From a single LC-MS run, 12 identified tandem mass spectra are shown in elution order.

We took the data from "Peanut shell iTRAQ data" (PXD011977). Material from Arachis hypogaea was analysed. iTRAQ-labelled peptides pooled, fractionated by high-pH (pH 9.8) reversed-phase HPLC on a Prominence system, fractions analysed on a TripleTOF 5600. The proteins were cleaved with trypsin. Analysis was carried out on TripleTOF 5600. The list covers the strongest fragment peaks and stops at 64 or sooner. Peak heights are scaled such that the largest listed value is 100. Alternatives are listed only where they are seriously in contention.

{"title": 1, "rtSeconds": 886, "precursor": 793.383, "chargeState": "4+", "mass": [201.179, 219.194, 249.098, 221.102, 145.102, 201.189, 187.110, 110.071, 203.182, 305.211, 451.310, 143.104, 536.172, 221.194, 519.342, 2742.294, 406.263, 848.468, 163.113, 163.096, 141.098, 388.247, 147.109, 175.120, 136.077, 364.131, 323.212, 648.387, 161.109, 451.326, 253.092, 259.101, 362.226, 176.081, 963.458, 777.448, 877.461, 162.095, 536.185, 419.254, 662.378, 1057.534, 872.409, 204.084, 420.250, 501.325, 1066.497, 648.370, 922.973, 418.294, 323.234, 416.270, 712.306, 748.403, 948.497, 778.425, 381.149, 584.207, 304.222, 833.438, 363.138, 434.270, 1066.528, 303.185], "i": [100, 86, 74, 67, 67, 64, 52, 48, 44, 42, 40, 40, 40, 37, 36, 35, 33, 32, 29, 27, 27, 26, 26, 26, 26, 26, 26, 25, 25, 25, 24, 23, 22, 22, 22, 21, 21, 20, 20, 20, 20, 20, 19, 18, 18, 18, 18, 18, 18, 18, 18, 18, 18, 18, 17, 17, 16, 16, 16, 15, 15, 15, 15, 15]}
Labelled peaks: 187.110: y2 +AP | 406.263: b1 +[+304.2054]-T | 519.342: b2 +I | 648.387: b3 +E | 848.468: b5 +EA | 2742.294: b19 | 501.325: b2-H2O | 110.071: immonium H | 136.077: immonium Y | 305.211: intact tag
Shortlist:
1. [+304.2054]-TIEEADTDSGK[+304.2054]EEQGYHDQLEAP (confidence 90%)

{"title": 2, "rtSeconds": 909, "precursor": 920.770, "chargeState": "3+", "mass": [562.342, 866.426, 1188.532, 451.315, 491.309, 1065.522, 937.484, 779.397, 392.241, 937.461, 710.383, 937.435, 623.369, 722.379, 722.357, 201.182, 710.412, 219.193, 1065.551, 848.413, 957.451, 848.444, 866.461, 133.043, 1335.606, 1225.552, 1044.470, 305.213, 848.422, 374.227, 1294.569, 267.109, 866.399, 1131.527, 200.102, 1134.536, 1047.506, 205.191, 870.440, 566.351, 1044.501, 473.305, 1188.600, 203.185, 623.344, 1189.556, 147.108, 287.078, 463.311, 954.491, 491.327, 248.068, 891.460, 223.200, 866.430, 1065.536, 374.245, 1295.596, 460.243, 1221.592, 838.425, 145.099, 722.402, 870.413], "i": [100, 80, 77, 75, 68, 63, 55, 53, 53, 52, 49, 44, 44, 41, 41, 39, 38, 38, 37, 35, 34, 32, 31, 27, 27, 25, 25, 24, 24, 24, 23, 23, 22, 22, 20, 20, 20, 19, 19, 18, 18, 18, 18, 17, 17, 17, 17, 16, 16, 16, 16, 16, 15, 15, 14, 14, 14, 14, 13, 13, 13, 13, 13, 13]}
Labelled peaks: 451.315: y1 +K[+304.2054] | 566.351: y2 +D | 623.369: y3 +G | 710.412: y4 +S | 870.440: y5 +C[+57.0215] | 957.451: y6 +S | 1044.501: y7 +S | 1131.527: y8 +S | 1188.532: y9 +G | 1335.606: y10 +F | 392.241: b1 +[+304.2054]-S | 491.309: b2 +V | 562.342: b3 +A | 722.379: b4 +C[+57.0215] | 779.397: b5 +G | 866.430: b6 +S | 937.461: b7 +A | 1065.536: b8 +Q | 1225.552: b9 +C[+57.0215] | 473.305: b2-H2O | 848.422: b6-H2O | 1047.506: b8-H2O | 1294.569: b10-H2O | 463.311: a2 | 200.102: AQ internal | 248.068: C[+57.0215]S internal | 133.043: immonium C(cam) | 305.213: intact tag
Shortlist:
1. [+304.2054]-SVAC[+57.0215]GSAQC[+57.0215]SLFGSSSC[+57.0215]SGDK[+304.2054] (confidence 99%)

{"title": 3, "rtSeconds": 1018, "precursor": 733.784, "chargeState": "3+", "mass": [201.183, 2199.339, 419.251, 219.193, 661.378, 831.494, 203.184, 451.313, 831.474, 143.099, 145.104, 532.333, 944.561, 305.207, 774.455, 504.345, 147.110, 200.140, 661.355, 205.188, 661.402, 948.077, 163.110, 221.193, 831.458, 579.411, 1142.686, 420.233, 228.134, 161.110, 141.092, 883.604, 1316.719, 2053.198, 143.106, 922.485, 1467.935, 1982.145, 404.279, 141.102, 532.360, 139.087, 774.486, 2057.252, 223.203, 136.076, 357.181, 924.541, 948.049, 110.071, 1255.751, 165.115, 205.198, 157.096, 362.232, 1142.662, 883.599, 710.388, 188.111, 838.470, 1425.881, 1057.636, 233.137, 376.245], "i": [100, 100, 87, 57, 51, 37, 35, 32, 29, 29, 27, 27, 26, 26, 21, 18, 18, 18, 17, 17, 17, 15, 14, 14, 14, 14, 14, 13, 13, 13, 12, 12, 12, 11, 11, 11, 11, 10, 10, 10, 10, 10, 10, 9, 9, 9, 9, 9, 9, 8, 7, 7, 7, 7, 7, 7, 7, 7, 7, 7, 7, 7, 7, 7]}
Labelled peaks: 451.313: y1 +K[+304.2054] | 883.604: y2 +K[+304.2054] | 1142.686: y5 +GSD | 1425.881: y8 +GII | 419.251: b1 +[+304.2054]-N | 532.333: b2 +I | 661.378: b3 +E | 774.455: b4 +I | 831.474: b5 +G | 944.561: b6 +I | 1057.636: b7 +I | 1316.719: b10 +GSD | 504.345: a2 | 305.207: intact tag
Shortlist:
1. [+304.2054]-NIEIGIIGSDK[+304.2054]K[+304.2054] (confidence 99%)

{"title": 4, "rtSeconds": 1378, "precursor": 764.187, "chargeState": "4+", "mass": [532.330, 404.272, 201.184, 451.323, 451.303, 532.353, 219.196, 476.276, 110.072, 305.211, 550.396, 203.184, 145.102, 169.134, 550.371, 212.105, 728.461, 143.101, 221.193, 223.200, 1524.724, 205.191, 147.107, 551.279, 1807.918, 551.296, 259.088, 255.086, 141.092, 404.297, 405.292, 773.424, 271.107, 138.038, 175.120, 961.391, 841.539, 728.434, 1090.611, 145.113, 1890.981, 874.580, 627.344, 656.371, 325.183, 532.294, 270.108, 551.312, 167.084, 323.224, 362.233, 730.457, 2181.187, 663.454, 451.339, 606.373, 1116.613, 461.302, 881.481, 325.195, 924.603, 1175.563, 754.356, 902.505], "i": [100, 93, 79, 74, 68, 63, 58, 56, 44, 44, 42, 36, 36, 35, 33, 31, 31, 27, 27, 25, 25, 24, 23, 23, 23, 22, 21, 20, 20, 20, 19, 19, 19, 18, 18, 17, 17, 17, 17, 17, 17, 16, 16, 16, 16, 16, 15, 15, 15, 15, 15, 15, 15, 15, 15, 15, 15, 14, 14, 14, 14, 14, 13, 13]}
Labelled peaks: 451.323: y1 +K[+304.2054] | 550.396: y2 +V | 874.580: y5 +PNL | 532.330: b2 +[+304.2054]-VQ | 728.461: b4 +PV | 841.539: b5 +I | 1090.611: b14^2 | 924.603: b6-H2O
Shortlist:
1. [+304.2054]-VQPVITFGK[+304.2054]EDENNPNLVK[+304.2054] (confidence 90%)

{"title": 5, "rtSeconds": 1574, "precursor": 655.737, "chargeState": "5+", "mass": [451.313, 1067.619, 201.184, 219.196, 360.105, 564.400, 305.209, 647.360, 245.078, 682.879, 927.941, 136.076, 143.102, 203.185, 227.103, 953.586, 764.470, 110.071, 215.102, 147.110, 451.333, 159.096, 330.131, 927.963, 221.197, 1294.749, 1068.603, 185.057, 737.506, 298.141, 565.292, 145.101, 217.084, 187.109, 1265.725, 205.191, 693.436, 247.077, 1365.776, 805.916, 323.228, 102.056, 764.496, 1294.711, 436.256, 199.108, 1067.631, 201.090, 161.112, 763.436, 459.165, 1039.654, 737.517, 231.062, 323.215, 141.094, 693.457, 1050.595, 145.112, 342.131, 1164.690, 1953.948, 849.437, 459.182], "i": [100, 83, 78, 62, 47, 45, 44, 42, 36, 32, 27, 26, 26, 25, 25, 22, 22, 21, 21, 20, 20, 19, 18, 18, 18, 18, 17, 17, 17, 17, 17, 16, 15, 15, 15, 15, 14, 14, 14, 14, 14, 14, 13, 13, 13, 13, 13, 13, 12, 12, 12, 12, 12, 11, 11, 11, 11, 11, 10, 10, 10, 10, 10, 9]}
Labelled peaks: 451.313: y1 +K[+304.2054] | 564.400: y2 +I | 693.436: y3 +E | 764.470: y4 +A | 737.517: b1 +[+304.2054]-K[+304.2054] | 953.586: b3 +SE | 1067.631: b4 +N | 1164.690: b5 +P | 647.360: b6^2 +E | 682.879: b7^2 +A | 805.916: b9^2 +MD | 927.963: b11^2 +ED | 1953.948: b12 +V | 1050.595: b4-NH3 | 298.141: PEA internal | 330.131: VDD internal | 360.105: DED internal | 305.209: intact tag
Shortlist:
1. [+304.2054]-K[+304.2054]SENPEAMDEDVVDDEVAEIK[+304.2054] (confidence 99%)
Protein match: Cell division cycle protein 48 (Ahy_A08g039356, A0A445BWH0)

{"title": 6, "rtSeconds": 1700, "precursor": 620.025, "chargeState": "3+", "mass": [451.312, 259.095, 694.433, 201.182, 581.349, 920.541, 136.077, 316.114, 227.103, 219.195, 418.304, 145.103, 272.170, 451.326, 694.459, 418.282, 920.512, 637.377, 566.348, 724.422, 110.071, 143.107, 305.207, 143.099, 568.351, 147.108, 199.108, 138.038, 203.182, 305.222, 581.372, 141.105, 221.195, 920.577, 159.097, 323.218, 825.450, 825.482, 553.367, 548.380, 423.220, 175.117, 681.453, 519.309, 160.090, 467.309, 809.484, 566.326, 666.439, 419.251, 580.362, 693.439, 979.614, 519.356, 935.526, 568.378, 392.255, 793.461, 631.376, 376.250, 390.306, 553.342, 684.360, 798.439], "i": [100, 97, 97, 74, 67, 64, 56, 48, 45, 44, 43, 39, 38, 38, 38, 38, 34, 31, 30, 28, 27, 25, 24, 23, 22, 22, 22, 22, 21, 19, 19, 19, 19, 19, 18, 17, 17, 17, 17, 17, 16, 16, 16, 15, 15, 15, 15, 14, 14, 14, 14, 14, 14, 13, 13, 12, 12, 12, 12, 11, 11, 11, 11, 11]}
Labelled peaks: 451.312: y1 +K[+304.2054] | 566.348: y2 +D | 637.377: y3 +A | 724.422: y4 +S | 825.450: y5 +T | 418.304: b1 +[+304.2054]-L | 581.349: b2 +Y | 694.433: b3 +L | 920.541: b5 +PE | 390.306: a1 | 553.367: a2 | 666.439: a3 | 136.077: immonium Y
Shortlist:
1. [+304.2054]-LYLPEITSADK[+304.2054] (confidence 99%)

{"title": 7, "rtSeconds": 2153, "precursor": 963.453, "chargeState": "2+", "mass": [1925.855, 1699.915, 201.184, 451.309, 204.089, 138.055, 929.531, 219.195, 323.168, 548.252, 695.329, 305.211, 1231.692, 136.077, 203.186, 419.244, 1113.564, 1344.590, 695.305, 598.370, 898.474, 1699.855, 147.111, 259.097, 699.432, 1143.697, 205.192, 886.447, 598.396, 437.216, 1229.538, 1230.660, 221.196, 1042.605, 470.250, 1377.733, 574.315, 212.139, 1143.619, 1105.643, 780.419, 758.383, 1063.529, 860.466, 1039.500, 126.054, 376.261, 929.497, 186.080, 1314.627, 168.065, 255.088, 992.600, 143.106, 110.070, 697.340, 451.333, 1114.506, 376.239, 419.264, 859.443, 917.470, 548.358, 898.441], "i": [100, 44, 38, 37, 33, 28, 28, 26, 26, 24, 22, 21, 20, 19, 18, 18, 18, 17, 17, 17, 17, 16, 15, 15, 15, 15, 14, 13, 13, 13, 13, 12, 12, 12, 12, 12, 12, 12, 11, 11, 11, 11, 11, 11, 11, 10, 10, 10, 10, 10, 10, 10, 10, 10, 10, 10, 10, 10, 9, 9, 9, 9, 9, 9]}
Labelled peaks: 1229.538: y9 | 1344.590: y10 +D | 419.264: b1 +[+304.2054]-N | 697.340: b3 +YD | 1039.500: b6 +DIN | 136.077: immonium Y | 305.211: intact tag
Shortlist:
1. [+304.2054]-NYDDINEYFWSR (confidence 90%)

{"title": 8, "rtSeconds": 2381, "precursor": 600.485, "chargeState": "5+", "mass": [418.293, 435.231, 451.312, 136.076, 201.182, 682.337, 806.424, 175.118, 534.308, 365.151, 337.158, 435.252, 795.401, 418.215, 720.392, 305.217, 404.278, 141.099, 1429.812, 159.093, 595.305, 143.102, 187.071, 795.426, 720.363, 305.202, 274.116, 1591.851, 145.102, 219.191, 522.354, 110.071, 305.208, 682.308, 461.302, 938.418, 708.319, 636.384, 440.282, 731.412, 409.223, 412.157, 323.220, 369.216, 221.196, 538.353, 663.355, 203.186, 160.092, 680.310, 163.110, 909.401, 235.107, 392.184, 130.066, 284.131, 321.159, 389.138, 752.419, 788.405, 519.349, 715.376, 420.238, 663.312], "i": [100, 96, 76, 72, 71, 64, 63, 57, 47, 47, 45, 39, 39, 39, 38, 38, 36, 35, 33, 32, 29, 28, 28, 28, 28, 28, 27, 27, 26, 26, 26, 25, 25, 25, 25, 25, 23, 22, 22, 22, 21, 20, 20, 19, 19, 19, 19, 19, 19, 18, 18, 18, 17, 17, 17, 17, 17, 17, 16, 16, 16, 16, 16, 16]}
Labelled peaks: 175.118: y1 +R | 435.231: y3 +PY | 534.308: y4 +V | 663.355: y5 +E | 720.363: y6 +G | 418.293: b1 +[+304.2054]-I | 519.349: b2 +T | 806.424: b5 +GDD | 321.159: y2-NH3 | 418.215: y3-NH3 | 788.405: b5-H2O | 110.071: immonium H | 136.076: immonium Y | 159.093: immonium W
Shortlist:
1. [+304.2054]-ITGDDAPGETWHMVFSTEGEVPYR (confidence 90%)

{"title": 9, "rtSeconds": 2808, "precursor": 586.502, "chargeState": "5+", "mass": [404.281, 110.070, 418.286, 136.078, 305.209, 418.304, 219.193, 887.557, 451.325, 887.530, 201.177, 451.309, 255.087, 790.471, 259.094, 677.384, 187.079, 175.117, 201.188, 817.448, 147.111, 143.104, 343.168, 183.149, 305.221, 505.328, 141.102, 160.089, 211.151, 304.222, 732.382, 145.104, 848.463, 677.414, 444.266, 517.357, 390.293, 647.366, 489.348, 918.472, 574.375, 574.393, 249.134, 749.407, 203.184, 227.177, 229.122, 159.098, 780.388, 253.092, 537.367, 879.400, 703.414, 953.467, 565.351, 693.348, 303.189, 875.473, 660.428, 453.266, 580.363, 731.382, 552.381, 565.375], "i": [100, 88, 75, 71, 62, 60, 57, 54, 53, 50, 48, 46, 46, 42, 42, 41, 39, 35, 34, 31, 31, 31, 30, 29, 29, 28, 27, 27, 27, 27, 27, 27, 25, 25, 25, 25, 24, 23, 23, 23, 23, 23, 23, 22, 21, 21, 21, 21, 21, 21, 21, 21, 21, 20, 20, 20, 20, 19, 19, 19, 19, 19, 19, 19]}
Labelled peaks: 451.325: y1 +K[+304.2054] | 574.375: y8^2 | 404.281: b1 +[+304.2054]-V | 517.357: b2 +L | 574.393: b3 +G | 875.473: b6 +EGD | 565.375: y8-H2O^2
Shortlist:
1. [+304.2054]-VLGEGDADASDSMNDILAQVATK[+304.2054] (confidence 90%)

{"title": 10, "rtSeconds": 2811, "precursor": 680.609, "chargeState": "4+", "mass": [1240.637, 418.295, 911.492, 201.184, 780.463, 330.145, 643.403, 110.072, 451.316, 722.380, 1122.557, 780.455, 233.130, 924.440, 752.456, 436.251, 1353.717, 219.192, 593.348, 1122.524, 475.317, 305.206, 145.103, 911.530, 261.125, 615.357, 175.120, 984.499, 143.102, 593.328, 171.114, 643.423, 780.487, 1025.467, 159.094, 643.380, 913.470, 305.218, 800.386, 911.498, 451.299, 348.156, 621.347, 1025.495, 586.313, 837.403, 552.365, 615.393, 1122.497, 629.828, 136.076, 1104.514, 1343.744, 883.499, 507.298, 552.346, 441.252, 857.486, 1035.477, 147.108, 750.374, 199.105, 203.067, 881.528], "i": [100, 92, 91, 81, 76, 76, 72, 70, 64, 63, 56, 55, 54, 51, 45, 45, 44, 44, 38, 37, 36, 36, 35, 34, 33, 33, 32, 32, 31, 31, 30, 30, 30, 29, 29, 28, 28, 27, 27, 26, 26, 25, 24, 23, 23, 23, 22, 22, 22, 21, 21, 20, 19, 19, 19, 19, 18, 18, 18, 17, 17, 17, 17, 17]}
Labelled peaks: 175.120: y1 +R | 593.348: y5 | 722.380: y6 +E | 837.403: y7 +D | 924.440: y8 +S | 1025.495: y9 +T | 1122.557: y10 +P | 418.295: b1 +[+304.2054]-I | 475.317: b2 +G | 643.403: b4 +PA | 780.463: b5 +H | 911.498: b6 +M | 586.313: b8^2 +PY | 629.828: b9^2 +S | 1104.514: y10-H2O | 1240.637: b9-H2O | 1353.717: b10-H2O | 330.145: PYS-H2O internal | 348.156: PYS internal | 110.072: immonium H | 136.076: immonium Y
Shortlist:
1. [+304.2054]-IGPAHMPYSLLLPTSDEGLTFR (confidence 99%)

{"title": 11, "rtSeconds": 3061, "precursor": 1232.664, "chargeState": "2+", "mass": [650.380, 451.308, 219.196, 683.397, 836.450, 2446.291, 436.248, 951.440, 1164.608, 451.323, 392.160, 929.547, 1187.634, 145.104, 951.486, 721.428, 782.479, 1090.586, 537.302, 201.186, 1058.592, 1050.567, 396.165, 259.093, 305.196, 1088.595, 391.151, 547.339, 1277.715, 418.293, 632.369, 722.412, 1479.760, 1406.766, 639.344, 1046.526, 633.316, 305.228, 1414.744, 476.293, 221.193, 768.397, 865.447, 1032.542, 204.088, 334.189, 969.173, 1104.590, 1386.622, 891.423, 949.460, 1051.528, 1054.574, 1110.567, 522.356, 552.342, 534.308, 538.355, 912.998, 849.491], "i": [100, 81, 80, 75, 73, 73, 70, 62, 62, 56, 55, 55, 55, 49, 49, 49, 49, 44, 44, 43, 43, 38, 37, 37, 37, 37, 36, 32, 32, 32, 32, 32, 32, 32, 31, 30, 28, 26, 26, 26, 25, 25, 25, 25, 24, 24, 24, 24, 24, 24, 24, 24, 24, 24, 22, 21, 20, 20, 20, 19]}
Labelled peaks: 451.323: y1 +K[+304.2054] | 683.397: y3 +MT | 782.479: y4 +V | 929.547: y5 +F | 1058.592: y6 +E | 1187.634: y7 +E | 1414.744: y9 +NL | 436.248: b1 +[+304.2054]-M | 537.302: b2 +T | 650.380: b3 +L | 721.428: b4 +A | 836.450: b5 +D | 951.486: b6 +D | 1164.608: b8 +VN | 632.369: b3-H2O | 1032.542: b7-H2O
Shortlist:
1. [+304.2054]-MTLADDVNLEEFVMTK[+304.2054] (confidence 99%)

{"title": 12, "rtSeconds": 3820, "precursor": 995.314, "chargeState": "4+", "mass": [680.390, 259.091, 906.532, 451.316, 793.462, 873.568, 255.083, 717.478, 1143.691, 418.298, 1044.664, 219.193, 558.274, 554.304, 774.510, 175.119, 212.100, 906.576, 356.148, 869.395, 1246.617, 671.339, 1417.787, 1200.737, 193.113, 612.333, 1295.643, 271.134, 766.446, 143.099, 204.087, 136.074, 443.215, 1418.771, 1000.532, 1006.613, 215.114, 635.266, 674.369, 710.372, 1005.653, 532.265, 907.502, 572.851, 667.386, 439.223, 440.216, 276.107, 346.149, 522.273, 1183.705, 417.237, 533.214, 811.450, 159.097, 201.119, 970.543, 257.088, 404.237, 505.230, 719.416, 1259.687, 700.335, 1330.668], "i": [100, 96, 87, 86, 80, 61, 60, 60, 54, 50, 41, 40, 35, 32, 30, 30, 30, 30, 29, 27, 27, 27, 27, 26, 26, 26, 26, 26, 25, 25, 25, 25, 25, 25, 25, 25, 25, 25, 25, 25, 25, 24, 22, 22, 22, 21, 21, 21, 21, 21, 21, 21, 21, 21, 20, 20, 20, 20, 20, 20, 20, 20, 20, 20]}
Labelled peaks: 451.316: y1 +K[+304.2054] | 680.390: y3 +DN | 793.462: y4 +I | 418.298: b1 +[+304.2054]-I | 717.478: b4 +SVI | 774.510: b5 +G | 873.568: b6 +V | 1143.691: b9 +GNV | 1200.737: b10 +G | 1418.771: b12 +M[+15.9949]A | 1183.705: b10-NH3
Shortlist:
1. [+304.2054]-ISVIGVGNVGM[+15.9949]AIAQTILTQDLTDELVLIDNK[+304.2054] (confidence 90%)